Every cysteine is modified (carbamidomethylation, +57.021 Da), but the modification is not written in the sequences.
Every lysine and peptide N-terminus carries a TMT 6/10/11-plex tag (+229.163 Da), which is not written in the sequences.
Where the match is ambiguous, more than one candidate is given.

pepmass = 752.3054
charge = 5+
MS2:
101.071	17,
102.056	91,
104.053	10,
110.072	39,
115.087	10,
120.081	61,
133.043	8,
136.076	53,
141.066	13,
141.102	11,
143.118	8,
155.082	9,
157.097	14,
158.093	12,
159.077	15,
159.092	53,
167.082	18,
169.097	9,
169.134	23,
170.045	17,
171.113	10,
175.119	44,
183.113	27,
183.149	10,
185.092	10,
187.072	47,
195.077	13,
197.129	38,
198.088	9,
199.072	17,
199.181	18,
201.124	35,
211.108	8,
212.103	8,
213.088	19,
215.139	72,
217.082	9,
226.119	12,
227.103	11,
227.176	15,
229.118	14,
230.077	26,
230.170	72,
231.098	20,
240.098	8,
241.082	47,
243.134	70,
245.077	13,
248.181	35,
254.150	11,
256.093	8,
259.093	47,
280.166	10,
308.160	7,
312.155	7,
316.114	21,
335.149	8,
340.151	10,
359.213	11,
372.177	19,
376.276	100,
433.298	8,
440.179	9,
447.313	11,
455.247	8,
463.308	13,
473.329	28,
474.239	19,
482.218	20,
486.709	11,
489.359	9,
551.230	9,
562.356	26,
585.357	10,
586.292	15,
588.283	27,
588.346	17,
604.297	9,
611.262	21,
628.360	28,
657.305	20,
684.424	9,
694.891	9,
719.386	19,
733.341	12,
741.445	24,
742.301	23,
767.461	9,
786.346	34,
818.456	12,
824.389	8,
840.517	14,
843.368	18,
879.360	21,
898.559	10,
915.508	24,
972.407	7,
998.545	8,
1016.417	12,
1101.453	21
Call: EDNS(+79.97)EGEEILEEVGGDLEEEDDHHMEFCR 99%
Modified residues: phosphorylation on S4; Chemical formula: C147[13C]4H227N39[15N]O66PS2; Theoretical neutral mass: 3756.4920 Da; Error: -0.4 ppm; Precursor neutral mass: 3756.491 Da
What each peak is: {"y1": 175.119, "y2": 335.149, "y3": 482.218, "y4": 611.262, "y5": 742.301, "y6": 879.360, "y6 2+": 440.179, "y7": 1016.417, "b1": 359.213, "b2": 474.239, "b3": 588.283, "y1-NH3": 158.093, "b4-H3PO4": 657.305, "b5-H3PO4": 786.346, "b6-H3PO4": 843.368, "b7-H3PO4": 972.407, "b8-H3PO4": 1101.453, "int. GGD": 230.077, "int. EGE": 316.114, "int. EEI": 372.177, "Imm-E": 102.056, "Imm-M": 104.053, "Imm-H": 110.072, "Imm-F": 120.081, "Imm-C(cam)": 133.043, "cleaved tag": 230.170}

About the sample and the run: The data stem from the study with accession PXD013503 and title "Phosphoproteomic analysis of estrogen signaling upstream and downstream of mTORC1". Sample species: Homo sapiens. Sample details: strain: MCF-7; material: cells; mixed conditions: estrogen; estrogen plus rapamycin. Run on Q Exactive.